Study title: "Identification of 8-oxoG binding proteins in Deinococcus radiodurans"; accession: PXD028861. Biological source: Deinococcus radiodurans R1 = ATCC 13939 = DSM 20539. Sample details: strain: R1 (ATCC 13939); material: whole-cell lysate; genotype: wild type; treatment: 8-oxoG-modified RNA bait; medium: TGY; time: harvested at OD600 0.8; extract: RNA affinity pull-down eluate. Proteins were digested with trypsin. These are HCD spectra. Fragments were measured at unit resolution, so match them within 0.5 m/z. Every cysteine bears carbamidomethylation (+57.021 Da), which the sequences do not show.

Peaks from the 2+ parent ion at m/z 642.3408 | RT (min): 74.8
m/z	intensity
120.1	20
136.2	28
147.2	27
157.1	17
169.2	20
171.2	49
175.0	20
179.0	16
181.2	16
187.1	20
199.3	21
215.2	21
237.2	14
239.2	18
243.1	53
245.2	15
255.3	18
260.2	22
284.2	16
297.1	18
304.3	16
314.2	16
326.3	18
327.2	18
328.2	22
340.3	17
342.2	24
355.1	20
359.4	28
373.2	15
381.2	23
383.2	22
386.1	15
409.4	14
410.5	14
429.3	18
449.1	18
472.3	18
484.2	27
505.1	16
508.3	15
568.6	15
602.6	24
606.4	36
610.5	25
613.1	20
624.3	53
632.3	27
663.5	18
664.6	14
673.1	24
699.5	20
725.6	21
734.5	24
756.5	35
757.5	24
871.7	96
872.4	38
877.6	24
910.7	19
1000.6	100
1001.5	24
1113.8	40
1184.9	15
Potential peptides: {"VALEDGGPWLAR": "99%"}
Modifications: none; Chemical formula: C58H90N16O17; Mass error: +0.0 ppm; Explained intensity: 29%; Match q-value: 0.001; Neutral mass: 1282.667 Da; Order taken from the database: V1-A2, G7-W9, L10-R12
What each peak is:
120.1	20	?
136.2	28	?
147.2	27	?
157.1	17	?
169.2	20	?
171.2	49	b2
175.0	20	?
179.0	16	?
181.2	16	?
187.1	20	?
199.3	21	?
215.2	21	?
237.2	14	?
239.2	18	?
243.1	53	?
245.2	15	?
255.3	18	?
260.2	22	?
284.2	16	b3
297.1	18	?
304.3	16	?
314.2	16	?
326.3	18	?
327.2	18	?
328.2	22	?
340.3	17	?
342.2	24	?
355.1	20	?
359.4	28	y3
373.2	15	?
381.2	23	?
383.2	22	?
386.1	15	?
409.4	14	?
410.5	14	?
429.3	18	?
449.1	18	?
472.3	18	?
484.2	27	?
505.1	16	?
508.3	15	?
568.6	15	?
602.6	24	?
606.4	36	?
610.5	25	?
613.1	20	?
624.3	53	b7-H2O or y5-H2O
632.3	27	?
663.5	18	?
664.6	14	?
673.1	24	?
699.5	20	y6
725.6	21	?
734.5	24	?
756.5	35	y7
757.5	24	?
871.7	96	y8
872.4	38	?
877.6	24	?
910.7	19	?
1000.6	100	y9
1001.5	24	y9 iso1
1113.8	40	y10
1184.9	15	?